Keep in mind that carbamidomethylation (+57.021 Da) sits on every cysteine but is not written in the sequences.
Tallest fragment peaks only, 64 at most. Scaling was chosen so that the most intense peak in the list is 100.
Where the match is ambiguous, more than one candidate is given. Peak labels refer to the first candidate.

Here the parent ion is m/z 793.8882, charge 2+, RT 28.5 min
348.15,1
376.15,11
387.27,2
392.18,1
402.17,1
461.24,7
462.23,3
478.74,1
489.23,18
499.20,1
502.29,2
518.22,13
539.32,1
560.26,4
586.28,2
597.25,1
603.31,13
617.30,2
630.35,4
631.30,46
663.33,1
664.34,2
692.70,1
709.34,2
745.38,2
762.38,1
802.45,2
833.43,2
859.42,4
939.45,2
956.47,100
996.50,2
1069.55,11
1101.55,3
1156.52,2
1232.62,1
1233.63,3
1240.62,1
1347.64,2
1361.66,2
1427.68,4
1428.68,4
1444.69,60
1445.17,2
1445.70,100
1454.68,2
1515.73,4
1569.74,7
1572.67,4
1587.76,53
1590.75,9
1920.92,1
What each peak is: 387.27 (y_3+ +VLR) | 502.29 (y_4+ +D) | 630.35 (y_5+ +Q) | 745.38 (y_6+ +D) | 859.42 (y_7+ +N) | 956.47 (y_8+ +P) | 478.74 (y_8++) | 1069.55 (y_9+ +I) | 1232.62 (y_10+ +Y) | 1347.64 (y_11+ +D) | 1444.69 (y_12+ +P) | 1515.73 (y_13+ +A) | 518.22 (b_5+) | 631.30 (b_6+ +I) | 939.45 (y_8-NH3+) | 1427.68 (y_12-NH3+) | 603.31 (a_6+) | 376.15 (internal PDY) | 489.23 (internal PDYI) | 586.28 (internal PDYIP) | 1428.68 (y_12-NH3+ iso1) | 1445.70 (y_12+ iso1)
Plausible peptides:
  AAPDYIPNDQDVLR 99%
Chemical formula: C69H107N19O24
Precursor mass error: -7.4 ppm
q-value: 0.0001
Protein match: G protein alpha subunit AGA1 (PDIGIT_LOCUS14139, A0A9W4URE7)
Residues: 163-176
Protein's organism: Periconia digitata

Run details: The sample originates from Periconia digitata. The sample: strain: Y3 (CNCM I-4278); material: mycelium. Digest: trypsin. MS used: timsTOF Pro.